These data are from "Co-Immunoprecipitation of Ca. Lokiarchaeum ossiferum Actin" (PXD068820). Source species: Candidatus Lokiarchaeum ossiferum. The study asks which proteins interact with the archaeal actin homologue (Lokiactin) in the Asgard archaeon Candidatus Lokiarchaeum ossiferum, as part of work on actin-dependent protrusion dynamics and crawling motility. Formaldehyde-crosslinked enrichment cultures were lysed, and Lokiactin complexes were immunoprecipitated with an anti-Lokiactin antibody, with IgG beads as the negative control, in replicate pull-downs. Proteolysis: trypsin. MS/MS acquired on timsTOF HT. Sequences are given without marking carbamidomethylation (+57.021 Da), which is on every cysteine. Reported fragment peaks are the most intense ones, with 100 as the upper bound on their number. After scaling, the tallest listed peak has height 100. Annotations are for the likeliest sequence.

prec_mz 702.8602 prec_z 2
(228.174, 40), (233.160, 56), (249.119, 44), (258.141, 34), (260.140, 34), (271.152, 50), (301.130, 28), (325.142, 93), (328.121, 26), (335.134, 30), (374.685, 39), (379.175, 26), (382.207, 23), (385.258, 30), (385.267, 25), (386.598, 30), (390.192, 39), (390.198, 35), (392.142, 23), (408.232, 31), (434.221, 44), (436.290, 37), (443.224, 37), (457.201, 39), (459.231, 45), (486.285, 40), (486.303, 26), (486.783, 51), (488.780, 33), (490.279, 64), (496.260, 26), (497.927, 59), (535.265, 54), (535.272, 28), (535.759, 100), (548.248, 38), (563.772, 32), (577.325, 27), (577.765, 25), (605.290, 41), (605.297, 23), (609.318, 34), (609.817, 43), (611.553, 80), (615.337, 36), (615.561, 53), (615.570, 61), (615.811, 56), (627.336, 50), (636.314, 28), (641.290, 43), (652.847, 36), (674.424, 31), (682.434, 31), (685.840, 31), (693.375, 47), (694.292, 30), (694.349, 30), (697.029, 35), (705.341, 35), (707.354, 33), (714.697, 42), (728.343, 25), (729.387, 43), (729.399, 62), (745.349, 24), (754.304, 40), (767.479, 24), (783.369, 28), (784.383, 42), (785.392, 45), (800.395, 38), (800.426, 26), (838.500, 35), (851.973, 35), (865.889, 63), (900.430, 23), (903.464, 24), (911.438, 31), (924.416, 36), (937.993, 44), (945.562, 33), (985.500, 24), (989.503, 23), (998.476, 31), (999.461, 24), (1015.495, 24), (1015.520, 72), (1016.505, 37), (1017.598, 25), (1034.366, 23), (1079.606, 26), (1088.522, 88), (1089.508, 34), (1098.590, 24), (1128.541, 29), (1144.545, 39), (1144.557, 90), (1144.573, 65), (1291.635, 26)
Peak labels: 233.16 [a2], 385.26 [y3], 390.20 [b3], 459.23 [b4-H2O], 486.30 [y4], 563.77 [y10-H2O 2+], 605.29 [b5], 615.34 [y5], 694.35 [precursor-NH3 2+], 729.39 [y6], 800.43 [y7], 998.48 [y9-NH3], 1015.52 [y9], 1144.56 [y10], 1291.64 [y11]
Interpretation: IFESQANETPLR
Confidence in the match: confident, 99%
Other candidates: none
Modifications: none
Precursor mass error: +1.0 ppm
Share of listed intensity explained: 16%
Protein: Serine/threonine specific protein phosphatases domain-containing protein (NEF87_003019, A0ABY6HT89)
Organism: Candidatus Lokiarchaeum